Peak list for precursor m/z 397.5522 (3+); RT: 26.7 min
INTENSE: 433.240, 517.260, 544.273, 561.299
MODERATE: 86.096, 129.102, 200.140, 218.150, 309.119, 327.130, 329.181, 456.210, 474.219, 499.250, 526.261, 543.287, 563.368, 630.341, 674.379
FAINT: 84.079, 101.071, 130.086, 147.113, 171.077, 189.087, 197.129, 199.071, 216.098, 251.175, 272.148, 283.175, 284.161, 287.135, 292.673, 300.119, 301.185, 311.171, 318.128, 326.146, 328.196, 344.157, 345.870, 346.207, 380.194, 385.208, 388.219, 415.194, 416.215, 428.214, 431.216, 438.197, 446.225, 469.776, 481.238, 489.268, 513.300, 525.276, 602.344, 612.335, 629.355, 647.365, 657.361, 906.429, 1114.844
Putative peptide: AKTSEIQSQAK (prob. 99%)
PTMs: none | Calculated mass: 1189.6303 Da | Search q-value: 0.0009 | From protein: Apolipoprotein A-II (Apoa2, P09813) | Residues: 52-62 | Organism: Mus musculus | Neutral mass: 1189.635 Da | Order not fixed by the main ion series: A1-K2
Peak labels: 147.113 = y1 +K, 218.150 = y2 +A, 346.207 = y3 +Q, 433.240 = y4 +S, 561.299 = y5 +Q, 674.379 = y6 +I, 200.140 = b2 +AK, 301.185 = b3 +T, 388.219 = b4 +S, 517.260 = b5 +E, 630.341 = b6 +I, 129.102 = y1-H2O, 130.086 = y1-NH3, 328.196 = y3-H2O, 329.181 = y3-NH3, 416.215 = y4-NH3, 543.287 = y5-H2O, 544.273 = y5-NH3, 272.148 = y5-H2O++, 657.361 = y6-NH3, 283.175 = b3-H2O, 284.161 = b3-NH3, 499.250 = b5-H2O, 612.335 = b6-H2O, 489.268 = a5, 171.077 = internal TS-H2O, 189.087 = internal TS, 216.098 = internal QS, 287.135 = internal SQA, 300.119 = internal TSE-H2O, 318.128 = internal TSE, 326.146 = internal QSQ-H2O, 344.157 = internal QSQ, 415.194 = internal QSQA, 431.216 = internal TSEI, 446.225 = internal KTSE, 86.096 = imm(L/I), 101.071 = imm(Q)

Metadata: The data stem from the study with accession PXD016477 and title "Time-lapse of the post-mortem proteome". Origin (species): Mus musculus. Sample conditions: strain: CBB6F1; material: mandible (dentary); genotype: wild type; treatment: post-mortem at 21 °C; time: 24 h post-mortem. For digestion, trypsin was used. Acquisition was done on Q Exactive.